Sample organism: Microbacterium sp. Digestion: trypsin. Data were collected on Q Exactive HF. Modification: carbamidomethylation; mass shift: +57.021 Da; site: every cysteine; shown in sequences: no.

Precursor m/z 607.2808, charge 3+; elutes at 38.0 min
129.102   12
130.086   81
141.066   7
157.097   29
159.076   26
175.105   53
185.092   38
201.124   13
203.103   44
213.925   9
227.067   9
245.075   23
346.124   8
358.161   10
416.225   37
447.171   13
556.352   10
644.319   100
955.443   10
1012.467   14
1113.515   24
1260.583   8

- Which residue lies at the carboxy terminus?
  Arginine, i.e. R.

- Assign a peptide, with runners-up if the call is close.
  TTEDIFTGSSHPMPSGR [99%]

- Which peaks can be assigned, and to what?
  y(6) at 644.319, a(2) at 175.105, b(2) at 203.103, b(2)-H2O at 185.092, y(4) at 416.225, int TG at 159.076, y(11) at 1113.515, int ED at 245.075, y(10) at 1012.467, b(4) at 447.171, y(9) at 955.443, int EDI at 358.161, int ED-H2O at 227.067, y(12) at 1260.583, int TED at 346.124, int TG-H2O at 141.066